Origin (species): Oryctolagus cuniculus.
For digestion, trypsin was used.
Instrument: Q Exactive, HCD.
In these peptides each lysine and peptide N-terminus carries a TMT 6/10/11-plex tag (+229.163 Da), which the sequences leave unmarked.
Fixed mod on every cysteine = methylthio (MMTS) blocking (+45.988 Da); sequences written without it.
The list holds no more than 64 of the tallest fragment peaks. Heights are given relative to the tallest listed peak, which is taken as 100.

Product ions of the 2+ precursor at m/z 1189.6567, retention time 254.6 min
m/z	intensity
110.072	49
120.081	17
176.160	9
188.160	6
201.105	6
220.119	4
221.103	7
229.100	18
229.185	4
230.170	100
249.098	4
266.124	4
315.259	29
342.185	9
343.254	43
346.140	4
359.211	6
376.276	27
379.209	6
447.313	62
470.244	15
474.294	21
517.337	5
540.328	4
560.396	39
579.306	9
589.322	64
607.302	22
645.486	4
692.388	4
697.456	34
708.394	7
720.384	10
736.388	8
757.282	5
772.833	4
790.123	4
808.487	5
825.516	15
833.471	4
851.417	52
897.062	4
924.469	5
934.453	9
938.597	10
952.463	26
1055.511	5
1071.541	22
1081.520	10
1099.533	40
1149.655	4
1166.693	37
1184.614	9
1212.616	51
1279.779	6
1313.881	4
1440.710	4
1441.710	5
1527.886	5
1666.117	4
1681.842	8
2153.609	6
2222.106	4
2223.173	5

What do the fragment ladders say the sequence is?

The precursor is at m/z 1189.6567, its charge is 2+, and its neutral mass is 2377.299 Da.

y series from the C-terminal end, starting value H2O + H+ (19.018):
y1 376.276: +357.258 = K(+229.16)
y2 447.313: +71.037 = A
y3 560.396: +113.083 = L/I
y4 697.456: +137.060 = H
y5 825.516: +128.060 = Q
y6 938.597: +113.081 = L/I
y8 1166.693: +228.096 = maybe D + L/I, or E + V, or M + P, or N + N; order not shown
y9 1279.779: +113.086 = L/I
y11 1527.886: +248.107 = maybe F + T; order not shown
Remaining mass between the last y ion and MH+: 850.42 = an unassigned stretch

Start at 1.007 (a proton) and follow the b series from the N-terminus:
b1 343.254: +342.247 = L/I with the terminal +229.16
b2 474.294: +131.040 = M
b3 589.322: +115.028 = D
b4 736.388: +147.066 = F
b5 851.417: +115.029 = D
b6 952.463: +101.046 = T
b7 1099.533: +147.070 = F
b8 1212.616: +113.083 = L/I
b10 1440.710: +228.094 = maybe D + L/I, or E + V, or M + P, or N + N; order not shown
b12 1681.842: +241.132 = maybe L/I + Q; order not shown

Partial sequence: LMDFDTFL[228.094 Da]LQHLAK. Mass does not tell L from I, so L stands for either.

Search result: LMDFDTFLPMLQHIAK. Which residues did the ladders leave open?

PM weighs 228.093, for the gap of 228.094.
Whole peptide: calculated 2377.294 Da, measured 2377.299.

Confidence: 99%
Ion assignments:
- 376.276: y1
- 447.313: y2
- 560.396: y3
- 697.456: y4
- 825.516: y5
- 938.597: y6
- 1166.693: y8
- 1279.779: y9
- 1527.886: y11
- 343.254: b1
- 474.294: b2
- 589.322: b3
- 736.388: b4
- 851.417: b5
- 952.463: b6
- 1099.533: b7
- 1212.616: b8
- 1440.710: b10
- 1681.842: b12
- 808.487: y5-NH3
- 1149.655: y8-NH3
- 934.453: b6-H2O
- 1081.520: b7-H2O
- 315.259: a1
- 708.394: a4
- 924.469: a6
- 1071.541: a7
- 1184.614: a8
- 201.105: int PM-CO
- 229.100: int PM
- 266.124: int QH
- 342.185: int LPM
- 379.209: int LQH
- 470.244: int PMLQ
- 607.302: int PMLQH
- 720.384: int PMLQHI
- 110.072: immonium H
- 120.081: immonium F
- 230.170: tag ion
- 1441.710: b10 13C